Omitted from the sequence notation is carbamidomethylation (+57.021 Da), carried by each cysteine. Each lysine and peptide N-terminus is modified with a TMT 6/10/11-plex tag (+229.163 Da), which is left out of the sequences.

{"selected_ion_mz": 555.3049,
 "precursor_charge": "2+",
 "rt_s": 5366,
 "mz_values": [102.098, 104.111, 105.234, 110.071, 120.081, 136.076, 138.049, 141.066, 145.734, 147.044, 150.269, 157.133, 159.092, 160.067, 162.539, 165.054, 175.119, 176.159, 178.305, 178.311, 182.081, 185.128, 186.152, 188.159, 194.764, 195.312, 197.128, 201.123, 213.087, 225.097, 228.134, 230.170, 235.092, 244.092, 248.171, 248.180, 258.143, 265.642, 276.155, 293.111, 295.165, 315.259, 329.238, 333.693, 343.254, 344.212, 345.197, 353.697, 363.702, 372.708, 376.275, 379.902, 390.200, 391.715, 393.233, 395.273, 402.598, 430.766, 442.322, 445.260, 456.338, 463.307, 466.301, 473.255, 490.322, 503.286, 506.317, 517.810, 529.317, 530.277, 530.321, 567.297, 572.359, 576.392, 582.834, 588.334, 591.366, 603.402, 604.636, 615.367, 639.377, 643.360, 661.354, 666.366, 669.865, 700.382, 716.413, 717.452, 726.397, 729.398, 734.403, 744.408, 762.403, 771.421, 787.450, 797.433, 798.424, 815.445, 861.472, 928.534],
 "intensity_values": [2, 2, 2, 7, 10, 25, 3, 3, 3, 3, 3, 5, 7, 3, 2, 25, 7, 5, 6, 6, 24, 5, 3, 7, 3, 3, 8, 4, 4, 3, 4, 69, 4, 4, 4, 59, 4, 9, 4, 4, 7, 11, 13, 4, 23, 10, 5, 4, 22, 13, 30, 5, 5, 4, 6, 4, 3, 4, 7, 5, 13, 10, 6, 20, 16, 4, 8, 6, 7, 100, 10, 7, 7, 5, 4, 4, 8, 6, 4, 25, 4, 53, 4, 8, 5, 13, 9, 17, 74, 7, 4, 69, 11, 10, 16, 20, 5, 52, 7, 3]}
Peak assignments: {"182.081": "y1", "295.165": "y2", "344.212": "b1", "473.255": "b2", "530.277": "b3", "643.360": "b4", "744.408": "b5", "815.445": "b6", "928.534": "b7", "726.397": "b5-H2O", "797.433": "b6-H2O", "798.424": "b6-NH3", "445.260": "a2", "615.367": "a4", "716.413": "a5", "787.450": "a6", "136.076": "Imm-Y", "230.170": "tag ion"}
Matches:
1. NEGITALY - very high, 99%
Chemical formula: C47[13C]4H81N10[15N]O16
Theoretical neutral mass: 1108.5967 Da
Error: -1.3 ppm
Intensity explained: 49%
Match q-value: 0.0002
Source protein: Mitochondrial ornithine transporter 1 (Slc25a15, Q9WVD5)
Species: Mus musculus

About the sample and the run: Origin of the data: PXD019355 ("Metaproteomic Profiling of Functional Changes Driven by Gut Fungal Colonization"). Derived from Mus musculus. Experimental condition: material: jejunal tissue. The proteins were cleaved with trypsin. The peptide ions were fragmented by HCD; the mass spectrometer was Orbitrap Fusion Lumos.